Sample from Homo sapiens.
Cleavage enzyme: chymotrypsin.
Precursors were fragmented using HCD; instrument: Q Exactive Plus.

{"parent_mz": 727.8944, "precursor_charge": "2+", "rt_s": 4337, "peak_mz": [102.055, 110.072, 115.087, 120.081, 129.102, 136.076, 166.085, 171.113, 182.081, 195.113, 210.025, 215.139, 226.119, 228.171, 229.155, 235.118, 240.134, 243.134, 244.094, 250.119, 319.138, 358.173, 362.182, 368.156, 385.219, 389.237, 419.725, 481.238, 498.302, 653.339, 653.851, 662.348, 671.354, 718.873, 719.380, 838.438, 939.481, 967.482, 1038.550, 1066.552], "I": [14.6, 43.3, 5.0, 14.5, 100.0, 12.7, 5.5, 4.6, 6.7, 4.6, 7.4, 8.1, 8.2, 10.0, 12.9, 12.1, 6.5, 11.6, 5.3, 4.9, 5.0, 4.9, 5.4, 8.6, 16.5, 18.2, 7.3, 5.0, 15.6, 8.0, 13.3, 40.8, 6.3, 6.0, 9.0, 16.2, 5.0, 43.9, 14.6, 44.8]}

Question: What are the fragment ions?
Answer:
mz,ion
389.237,y3 +KEL
385.219,b3 +RID
498.302,b4 +L
838.438,b7 +PNE
419.725,b7^2
967.482,b8 +E
1066.552,b9 +V
662.348,b11^2 +KE
243.134,y2-H2O
939.481,y8-H2O
653.339,b11-H2O^2
1038.550,a9
719.380,prec-NH3^2
102.055,imm. E

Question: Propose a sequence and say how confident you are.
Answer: RIDLPNEEVKEL
Confidence in the match: 0.99

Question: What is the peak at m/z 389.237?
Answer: Assignment for m/z 389.237: y3, i.e. the last 3 residues (KEL), charge 1+.

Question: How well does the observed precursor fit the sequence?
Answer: The mass error is -2.3 ppm, as the calculated m/z is 727.8961.